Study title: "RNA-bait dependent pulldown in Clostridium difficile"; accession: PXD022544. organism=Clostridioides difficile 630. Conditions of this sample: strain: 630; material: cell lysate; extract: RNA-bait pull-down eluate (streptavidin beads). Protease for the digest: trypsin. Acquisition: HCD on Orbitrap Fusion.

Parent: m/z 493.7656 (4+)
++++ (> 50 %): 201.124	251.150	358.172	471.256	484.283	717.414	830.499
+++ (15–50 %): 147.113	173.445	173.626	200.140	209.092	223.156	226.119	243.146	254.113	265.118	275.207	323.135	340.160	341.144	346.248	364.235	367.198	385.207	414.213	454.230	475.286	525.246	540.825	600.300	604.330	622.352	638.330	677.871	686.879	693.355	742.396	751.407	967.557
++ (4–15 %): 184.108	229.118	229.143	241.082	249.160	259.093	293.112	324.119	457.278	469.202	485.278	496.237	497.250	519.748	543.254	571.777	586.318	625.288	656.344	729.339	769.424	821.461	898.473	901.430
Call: NKDLEEYLHLLEEAKK
Chance of being right: 99%
Molecular formula: C88H142N22O29
Monoisotopic mass: 1971.0313 Da
Intensity explained: 77%
Protein's organism: Clostridioides difficile
Stretches of unproven order: N1-K2
Marked peaks:
m/z 147.11: y1
m/z 173.63: y3^2
m/z 200.14: int(AK)
m/z 201.12: int(DL-28)
m/z 223.16: int(LH-28)
m/z 226.12: b2-17
m/z 229.12: int(DL)
m/z 229.14: y4-18^2
m/z 241.08: int(EE-18)
m/z 243.15: b2
m/z 251.15: int(LH)
m/z 259.09: int(EE)
m/z 265.12: int(EY-28)
m/z 275.21: y2
m/z 293.11: int(EY)
m/z 340.16: b3-18
m/z 341.14: b3-17
m/z 346.25: y3
m/z 358.17: b3
m/z 364.24: int(LHL)
m/z 414.21: int(YLH)
m/z 454.23: b4-17
m/z 457.28: y4-18
m/z 471.26: b4
m/z 475.29: y4
m/z 484.28: y8^2
m/z 540.83: y9^2
m/z 543.25: int(EYLH)
m/z 571.78: b9^2
m/z 586.32: y5-18
m/z 600.30: b5
m/z 604.33: y5
m/z 622.35: y10^2
m/z 677.87: y11-18^2
m/z 686.88: y11^2
m/z 717.41: y6
m/z 729.34: b6
m/z 742.40: y12-18^2
m/z 830.50: y7
m/z 967.56: y8